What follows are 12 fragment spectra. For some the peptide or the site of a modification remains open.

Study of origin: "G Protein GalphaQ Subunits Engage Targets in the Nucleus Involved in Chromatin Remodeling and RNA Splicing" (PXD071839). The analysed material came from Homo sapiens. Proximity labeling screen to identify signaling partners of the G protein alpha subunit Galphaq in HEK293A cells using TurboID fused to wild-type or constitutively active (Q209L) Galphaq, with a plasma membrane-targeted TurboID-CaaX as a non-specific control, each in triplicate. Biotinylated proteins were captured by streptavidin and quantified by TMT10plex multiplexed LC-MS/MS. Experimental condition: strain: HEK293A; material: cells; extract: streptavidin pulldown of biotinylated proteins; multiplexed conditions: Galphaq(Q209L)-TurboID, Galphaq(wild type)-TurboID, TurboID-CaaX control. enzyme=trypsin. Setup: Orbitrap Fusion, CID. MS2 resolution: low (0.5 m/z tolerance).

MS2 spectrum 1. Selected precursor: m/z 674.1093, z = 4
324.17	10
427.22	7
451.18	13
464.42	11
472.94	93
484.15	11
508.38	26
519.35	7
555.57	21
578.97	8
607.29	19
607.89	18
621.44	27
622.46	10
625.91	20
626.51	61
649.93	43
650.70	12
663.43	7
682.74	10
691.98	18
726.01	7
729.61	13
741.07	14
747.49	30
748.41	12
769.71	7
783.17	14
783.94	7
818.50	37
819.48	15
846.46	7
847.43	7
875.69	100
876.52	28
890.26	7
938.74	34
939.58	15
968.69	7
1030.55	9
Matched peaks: -
Proposed sequence: unassigned

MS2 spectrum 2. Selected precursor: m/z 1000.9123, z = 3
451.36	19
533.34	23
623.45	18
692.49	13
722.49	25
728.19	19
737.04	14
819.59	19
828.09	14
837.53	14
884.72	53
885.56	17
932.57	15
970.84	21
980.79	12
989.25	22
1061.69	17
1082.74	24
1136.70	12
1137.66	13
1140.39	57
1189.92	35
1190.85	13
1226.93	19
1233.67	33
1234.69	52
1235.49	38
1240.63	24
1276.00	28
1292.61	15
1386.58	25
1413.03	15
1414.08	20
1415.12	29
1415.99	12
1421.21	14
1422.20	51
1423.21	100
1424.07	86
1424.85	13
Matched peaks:
y_1 +K(tmtpro): 451.36
y_3 +TA: 623.45
y_4 +V: 722.49
y_5 +D: 837.53
y_11++: 884.72
y_18++: 1234.69
y_19++ +D: 1292.61
b_2 +(tmtpro)-LD: 533.34
b_15++: 1082.74
b_16++ +D: 1140.39
b_17++ +V: 1189.92
b_18++ +T: 1240.63
b_19++ +A: 1276.00
y_5-H2O or y_10-H2O++: 819.59
Proposed sequence: (tmtpro)-LDGVQ(deam)LEGDLSLADK(tmtpro)DVTAK(tmtpro) 80% or (tmtpro)-LDGVQLEGDLSLADK(tmtpro)DVTAK(tmtpro) selected as M+1 5% or something unlisted 15%
Protein match: Protein AHNAK2 (AHNAK2, Q8IVF2)

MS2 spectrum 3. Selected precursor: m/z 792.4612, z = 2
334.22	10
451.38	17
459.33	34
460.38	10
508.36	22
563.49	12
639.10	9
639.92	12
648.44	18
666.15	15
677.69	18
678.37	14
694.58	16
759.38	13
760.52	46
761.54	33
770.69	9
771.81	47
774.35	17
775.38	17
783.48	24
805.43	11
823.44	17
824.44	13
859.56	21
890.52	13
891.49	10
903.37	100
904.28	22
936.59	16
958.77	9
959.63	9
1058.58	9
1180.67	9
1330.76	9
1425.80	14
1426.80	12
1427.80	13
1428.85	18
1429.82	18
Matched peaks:
y_1 +K(tmtpro): 451.38
y_2 +G: 508.36
y_4 +SV: 694.58
y_5 +E: 823.44
y_6 +L: 936.59
y_8 +ED: 1180.67
b_3 +(tmtpro)-VED: 648.44
b_5 +LE: 890.52
y_5-H2O: 805.43
b_6-H2O: 959.63
b_7-H2O: 1058.58
parent-H2O++: 783.48
Proposed sequence: (tmtpro)-VEDLESVGK(tmtpro) 99%
Formula: C57[13C]14H120N12[15N]4O23
Share of listed intensity explained: 24%
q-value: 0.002
Protein match: Dermcidin (DCD, P81605)

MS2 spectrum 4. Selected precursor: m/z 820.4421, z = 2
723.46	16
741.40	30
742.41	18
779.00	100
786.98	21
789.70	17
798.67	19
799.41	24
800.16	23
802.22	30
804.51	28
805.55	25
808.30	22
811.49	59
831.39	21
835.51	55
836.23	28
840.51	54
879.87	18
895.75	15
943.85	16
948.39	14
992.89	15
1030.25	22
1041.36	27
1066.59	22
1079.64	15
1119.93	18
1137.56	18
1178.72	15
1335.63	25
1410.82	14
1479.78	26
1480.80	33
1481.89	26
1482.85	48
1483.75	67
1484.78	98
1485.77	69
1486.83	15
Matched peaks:
y_9: 1066.59
y_10 +A: 1137.56
b_5: 835.51
b_7 +ML: 1079.64
b_8 +V: 1178.72
b_6-H2O: 948.39
parent-H2O++: 811.49
Proposed sequence: (tmtpro)-PTAC(cam)TMLVSSLR 75% or something unlisted 25%

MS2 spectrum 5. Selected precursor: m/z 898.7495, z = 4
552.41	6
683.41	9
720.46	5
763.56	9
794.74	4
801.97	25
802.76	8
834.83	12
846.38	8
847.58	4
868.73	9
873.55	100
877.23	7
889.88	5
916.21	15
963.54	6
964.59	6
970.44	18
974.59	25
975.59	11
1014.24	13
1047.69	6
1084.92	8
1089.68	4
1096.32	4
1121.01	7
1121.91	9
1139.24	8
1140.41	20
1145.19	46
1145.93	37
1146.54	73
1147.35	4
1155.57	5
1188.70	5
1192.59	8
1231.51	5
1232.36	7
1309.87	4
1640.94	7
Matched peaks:
y_2 +TK(tmtpro): 552.41
y_3 +M: 683.41
y_4 +Y: 846.38
y_6 +GA: 974.59
y_7 +D: 1089.68
y_8 +V: 1188.70
y_10++ +K(tmtpro)D: 868.73
y_11++ +K(tmtpro): 1084.92
b_4: 720.46
b_6 +NE: 963.54
b_12+++: 763.56
b_13+++ +D: 801.97
b_15+++ +VD: 873.55
b_17+++ +GA: 916.21
b_18+++ +Y: 970.44
b_19+++ +M: 1014.24
b_20+++ +T: 1047.69
y_14-H2O++: 1232.36
b_8-NH3: 1192.59
y_6 iso1: 975.59
Proposed sequence: (tmtpro)-TNAENEFVTIK(tmtpro)K(tmtpro)DVDGAYMTK(tmtpro) selected as M+1 55% or (tmtpro)-TNAEN(deam)EFVTIK(tmtpro)K(tmtpro)DVDGAYMTK(tmtpro) 20% or something unlisted 25%

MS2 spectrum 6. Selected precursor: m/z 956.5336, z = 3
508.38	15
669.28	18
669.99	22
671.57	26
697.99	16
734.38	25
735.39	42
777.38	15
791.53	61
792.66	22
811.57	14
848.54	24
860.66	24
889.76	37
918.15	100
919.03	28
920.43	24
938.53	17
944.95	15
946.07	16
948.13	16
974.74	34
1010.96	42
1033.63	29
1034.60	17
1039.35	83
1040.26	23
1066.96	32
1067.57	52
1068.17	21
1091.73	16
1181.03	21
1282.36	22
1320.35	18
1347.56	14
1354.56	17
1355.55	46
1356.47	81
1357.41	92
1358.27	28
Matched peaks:
y_2 +GK(tmtpro): 508.38
y_4 +PE: 734.38
y_5 +G: 791.53
y_6 +E: 920.43
y_7 +I: 1033.63
y_13++: 1010.96
y_14++ +L: 1066.96
b_4: 735.39
b_5 +L: 848.54
b_7++ +K(tmtpro)G: 669.28
b_10++ +PE(cam)V: 860.66
b_11++ +D: 918.15
b_12++ +I: 974.74
b_13++ +E: 1039.35
b_16++ +GPE: 1181.03
y_5 iso1: 792.66
y_7 iso1: 1034.60
Proposed sequence: (tmtpro)-VESDLK(tmtpro)GPE(cam)VDIEGPEGK(tmtpro) 40% or (tmtpro)-VESDLK(tmtpro)GPEVD(cam)IEGPEGK(tmtpro) 15% or (tmtpro)-VESD(cam)LK(tmtpro)GPEVDIEGPEGK(tmtpro) 10% or (tmtpro)-VE(cam)SDLK(tmtpro)GPEVDIEGPEGK(tmtpro) 5% or something unlisted 30%

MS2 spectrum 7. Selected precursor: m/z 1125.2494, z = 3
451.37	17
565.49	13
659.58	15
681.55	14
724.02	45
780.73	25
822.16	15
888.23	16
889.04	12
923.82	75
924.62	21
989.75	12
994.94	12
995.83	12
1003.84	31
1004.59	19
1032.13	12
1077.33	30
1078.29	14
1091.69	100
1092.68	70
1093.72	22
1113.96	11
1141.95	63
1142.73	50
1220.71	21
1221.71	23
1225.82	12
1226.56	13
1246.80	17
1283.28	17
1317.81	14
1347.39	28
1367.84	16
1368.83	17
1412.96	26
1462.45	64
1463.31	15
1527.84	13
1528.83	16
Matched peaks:
y_1 +K(tmtpro): 451.37
y_3 +MV: 681.55
y_5 +N(deam)Q: 924.62
y_7 +PA: 1092.68
y_8 +E: 1221.71
y_9 +F: 1368.83
y_10 +C(cam): 1528.83
y_17++: 1113.96
b_8: 1246.80
b_9 +A: 1317.81
b_9++: 659.58
b_10++ +E: 724.02
b_11++ +I: 780.73
b_13++ +TN: 888.23
b_14++ +A: 923.82
b_15++ +C(cam): 1003.84
b_16++ +F: 1077.33
b_17++ +E: 1141.95
b_19++ +PA: 1225.82
b_20++ +N(deam): 1283.28
b_21++ +Q: 1347.39
b_22++ +M: 1412.96
b_23++ +V: 1462.45
b_12-H2O++: 822.16
y_7 iso1: 1093.72
Proposed sequence: (tmtpro)-AYHEQLTVAEITNAC(cam)FEPAN(deam)QMVK(tmtpro) 50% or (tmtpro)-AYHEQLTVAEITNAC(cam)FEPANQ(deam)MVK(tmtpro) 25% or (tmtpro)-AYHEQLTVAEITN(deam)AC(cam)FEPANQMVK(tmtpro) 20%
Protein match: Tubulin alpha-1C chain (TUBA1C, Q9BQE3)

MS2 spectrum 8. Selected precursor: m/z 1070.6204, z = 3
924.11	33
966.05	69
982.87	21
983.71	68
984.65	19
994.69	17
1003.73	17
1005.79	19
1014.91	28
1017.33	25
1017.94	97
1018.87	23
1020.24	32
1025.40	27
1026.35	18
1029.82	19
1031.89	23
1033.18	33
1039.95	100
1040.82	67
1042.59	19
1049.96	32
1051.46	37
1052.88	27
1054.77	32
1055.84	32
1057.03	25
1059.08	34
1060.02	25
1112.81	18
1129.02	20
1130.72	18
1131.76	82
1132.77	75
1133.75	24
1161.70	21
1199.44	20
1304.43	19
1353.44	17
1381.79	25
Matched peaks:
y_10: 1381.79
b_16++: 1039.95
y_8 or b_18++: 1131.76
Proposed sequence: (tmtpro)-WLPAGDALLQMITIHLPSPVTAQK(tmtpro) selected as M+1 40% or something unlisted 60%

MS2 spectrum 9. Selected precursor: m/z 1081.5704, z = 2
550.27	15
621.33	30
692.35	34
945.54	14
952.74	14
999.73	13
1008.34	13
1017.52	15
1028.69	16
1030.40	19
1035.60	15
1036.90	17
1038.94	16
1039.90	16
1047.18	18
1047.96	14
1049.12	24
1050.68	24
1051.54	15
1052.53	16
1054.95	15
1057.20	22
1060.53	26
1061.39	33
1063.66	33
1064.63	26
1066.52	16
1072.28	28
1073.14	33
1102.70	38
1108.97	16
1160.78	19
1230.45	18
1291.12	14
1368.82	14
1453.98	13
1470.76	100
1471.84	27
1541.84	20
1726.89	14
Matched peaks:
y_9: 1102.70
y_13: 1470.76
y_14 +A: 1541.84
y_16 +NA: 1726.89
b_2 +(tmtpro)-MN: 550.27
b_3 +A: 621.33
b_4 +A: 692.35
b_7 +PGV: 945.54
b_8 +D: 1060.53
y_13 iso1: 1471.84
Proposed sequence: (tmtpro)-MNAAPGVDLTQLLNNMR 90%
Formula: C85[13C]7H157N25[15N]2O28S2
Share of listed intensity explained: 36%
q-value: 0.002
Protein match: Keratin, type I cytoskeletal 10 (KRT10, P13645)

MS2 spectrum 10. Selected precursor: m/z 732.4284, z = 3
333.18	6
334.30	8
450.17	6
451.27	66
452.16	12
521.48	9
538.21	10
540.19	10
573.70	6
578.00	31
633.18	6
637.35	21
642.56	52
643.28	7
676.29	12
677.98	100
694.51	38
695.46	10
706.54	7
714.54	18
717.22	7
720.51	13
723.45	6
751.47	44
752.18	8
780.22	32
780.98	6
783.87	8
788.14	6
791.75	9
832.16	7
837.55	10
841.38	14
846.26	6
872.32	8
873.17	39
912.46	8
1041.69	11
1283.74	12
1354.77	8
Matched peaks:
y_1 +K(tmtpro): 451.27
y_3 +N(deam)A: 637.35
y_4 +G: 694.51
y_5 +F: 841.38
y_6 +A: 912.46
b_7: 1041.69
b_9 +LE: 1283.74
b_9++: 642.56
b_10 +A: 1354.77
b_10++: 677.98
b_11++ +F: 751.47
b_12++ +G: 780.22
b_13++ +N(deam): 837.55
b_14++ +A: 873.17
y_4-H2O: 676.29
b_7++ or y_7++: 521.48
b_8++ or y_8++: 578.00
y_1 iso1: 452.16
y_4 iso1: 695.46
Proposed sequence: (tmtpro)-IVEANPLLEAFGN(deam)AK(tmtpro) 95%
Formula: C88[13C]14H165N19[15N]4O29
Share of listed intensity explained: 76%
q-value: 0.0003
Protein match: Unconventional myosin-VI (MYO6, Q9UM54)

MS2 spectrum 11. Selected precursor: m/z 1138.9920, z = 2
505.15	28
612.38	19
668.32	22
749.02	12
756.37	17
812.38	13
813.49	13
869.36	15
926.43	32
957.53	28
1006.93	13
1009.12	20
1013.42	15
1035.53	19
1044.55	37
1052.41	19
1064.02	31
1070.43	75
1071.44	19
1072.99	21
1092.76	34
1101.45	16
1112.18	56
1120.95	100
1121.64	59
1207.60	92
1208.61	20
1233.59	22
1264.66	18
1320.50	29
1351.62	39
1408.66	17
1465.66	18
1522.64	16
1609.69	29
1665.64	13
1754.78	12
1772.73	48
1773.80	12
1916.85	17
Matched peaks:
y_8: 505.15
y_9 +Y: 668.32
y_11 +GS: 812.38
y_12 +G: 869.36
y_13 +G: 926.43
y_14 +S: 1013.42
y_15 +G: 1070.43
y_16 +Y: 1233.59
y_17 +S: 1320.50
y_22: 1665.64
b_3 +(tmtpro)-GSY: 612.38
b_5 +GS: 756.37
b_6 +G: 813.49
b_8 +GS: 957.53
b_9 +S: 1044.55
b_10 +Y: 1207.60
b_11 +G: 1264.66
b_12 +S: 1351.62
b_13 +G: 1408.66
b_14 +G: 1465.66
b_15 +G: 1522.64
b_16 +S: 1609.69
b_17 +Y: 1772.73
b_19 +GS: 1916.85
y_15-H2O: 1052.41
b_17-H2O: 1754.78
y_15 iso1: 1071.44
b_10 iso1: 1208.61
b_17 iso1: 1773.80
Proposed sequence: (tmtpro)-GSYGSGGSSYGSGGGSYGSGGGGGG 99%
Formula: C86[13C]7H134N26[15N]2O39
Share of listed intensity explained: 66%
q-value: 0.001
Protein match: Keratin, type II cytoskeletal 1 (KRT1, P04264)

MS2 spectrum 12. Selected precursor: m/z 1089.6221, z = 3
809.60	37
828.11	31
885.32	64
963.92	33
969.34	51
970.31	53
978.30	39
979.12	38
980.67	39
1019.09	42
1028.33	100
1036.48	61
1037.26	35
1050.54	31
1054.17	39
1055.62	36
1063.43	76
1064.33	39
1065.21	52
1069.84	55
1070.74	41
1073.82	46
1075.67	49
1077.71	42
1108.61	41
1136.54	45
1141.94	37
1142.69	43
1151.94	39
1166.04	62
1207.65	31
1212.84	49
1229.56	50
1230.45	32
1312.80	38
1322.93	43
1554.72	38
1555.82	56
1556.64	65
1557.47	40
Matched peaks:
y_4: 809.60
y_8: 1212.84
b_6: 980.67
b_9++ +EIK(tmtpro): 828.11
b_13++: 1028.33
b_16++ +AGF: 1166.04
b_17++ +Q: 1229.56
b_18++ +W: 1322.93
Proposed sequence: (tmtpro)-GVQYLN(deam)EIK(tmtpro)DSVVAGFQWATK(tmtpro) 55% or (tmtpro)-GVQ(deam)YLNEIK(tmtpro)DSVVAGFQWATK(tmtpro) 15% or something unlisted 30%